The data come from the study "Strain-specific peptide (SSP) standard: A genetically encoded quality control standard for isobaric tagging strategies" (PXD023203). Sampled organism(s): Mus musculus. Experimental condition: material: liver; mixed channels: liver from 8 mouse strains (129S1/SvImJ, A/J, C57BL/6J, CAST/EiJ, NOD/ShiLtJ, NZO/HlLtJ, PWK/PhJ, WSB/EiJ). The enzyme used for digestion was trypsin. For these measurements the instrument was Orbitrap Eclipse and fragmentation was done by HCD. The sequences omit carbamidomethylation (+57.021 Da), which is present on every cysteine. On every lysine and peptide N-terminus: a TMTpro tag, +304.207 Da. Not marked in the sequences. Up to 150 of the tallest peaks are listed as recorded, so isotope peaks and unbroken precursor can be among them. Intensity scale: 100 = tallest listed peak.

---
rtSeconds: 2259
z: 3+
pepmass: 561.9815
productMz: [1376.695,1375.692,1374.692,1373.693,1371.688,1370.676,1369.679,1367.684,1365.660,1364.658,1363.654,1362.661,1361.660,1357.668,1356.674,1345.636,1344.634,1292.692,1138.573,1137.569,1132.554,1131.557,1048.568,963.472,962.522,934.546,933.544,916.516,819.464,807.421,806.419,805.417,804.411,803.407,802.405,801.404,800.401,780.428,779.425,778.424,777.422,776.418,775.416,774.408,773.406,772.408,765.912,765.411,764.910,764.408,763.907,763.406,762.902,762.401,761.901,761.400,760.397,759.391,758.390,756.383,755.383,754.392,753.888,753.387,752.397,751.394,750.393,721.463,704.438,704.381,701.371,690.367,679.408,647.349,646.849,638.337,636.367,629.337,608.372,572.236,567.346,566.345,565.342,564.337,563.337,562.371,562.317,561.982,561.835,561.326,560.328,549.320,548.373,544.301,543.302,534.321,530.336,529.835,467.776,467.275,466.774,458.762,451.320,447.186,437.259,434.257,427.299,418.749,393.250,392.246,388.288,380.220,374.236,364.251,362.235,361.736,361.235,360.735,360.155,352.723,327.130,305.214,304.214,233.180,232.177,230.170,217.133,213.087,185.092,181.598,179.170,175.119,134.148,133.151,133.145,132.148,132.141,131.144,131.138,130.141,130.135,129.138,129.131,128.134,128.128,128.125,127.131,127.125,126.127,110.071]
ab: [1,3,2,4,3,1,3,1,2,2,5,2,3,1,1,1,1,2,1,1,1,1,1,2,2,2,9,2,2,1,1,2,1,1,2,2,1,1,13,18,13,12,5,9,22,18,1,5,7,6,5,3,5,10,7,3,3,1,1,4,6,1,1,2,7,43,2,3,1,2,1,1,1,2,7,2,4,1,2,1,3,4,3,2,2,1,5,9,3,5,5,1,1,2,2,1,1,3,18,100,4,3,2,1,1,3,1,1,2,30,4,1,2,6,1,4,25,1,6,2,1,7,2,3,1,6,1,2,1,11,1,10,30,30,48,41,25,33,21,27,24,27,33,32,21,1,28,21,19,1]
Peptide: SPFDPDNKR
Confidence in the match: 0.99
Not ruled out: n/a
Modifications: only the fixed ones; Molecular formula: C62[13C]14H120N16[15N]4O22; Calculated monoisotopic mass: 1682.9237 Da; Precursor mass error: -0.6 ppm; Matched intensity: 70%; Bonds covered: 7 of 8; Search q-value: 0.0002; Source protein: Sarcosine dehydrogenase, mitochondrial (Sardh, Q99LB7); Protein positions: 906-914; Organism: Mus musculus; Observed mass: 1682.923 Da
Assignments:
tag reporter: 126.127
tag reporter: 127.125
tag reporter: 127.131
tag reporter: 128.125
tag reporter: 128.128
tag reporter: 128.134
tag reporter: 129.131
tag reporter: 129.138
tag reporter: 130.135
tag reporter: 130.141
tag reporter: 131.138
tag reporter: 131.144
tag reporter: 132.141
tag reporter: 132.148
tag reporter: 133.145
tag reporter: 133.151
tag reporter: 134.148
y1: 175.119
int DP-28: 185.092
int DP: 213.087
y2^2+: 304.214
intact tag: 305.214
int PDN: 327.130
y3-17^2+: 352.723
int PFD: 360.155
y3^2+: 361.235
y3^2+ iso1: 361.736
y3^2+ iso2: 362.235
a1: 364.251
b1: 392.246
b1 iso1: 393.250
y4^2+: 418.749
y5-17^2+: 458.762
y5^2+: 467.275
y5^2+ iso1: 467.776
parent^3+: 561.982
parent^3+ iso1: 562.317
int PFDPD: 572.236
a3: 608.372
b3: 636.367
y8-17^2+: 638.337
y8^2+: 646.849
y8^2+ iso1: 647.349
y3-17: 704.438
y3: 721.463
b4: 751.394
b4 iso1: 752.397
y4-17: 819.464
y5-17: 916.516
y5: 933.544
y5 iso1: 934.546
b6: 963.472
y6: 1048.568
y8: 1292.692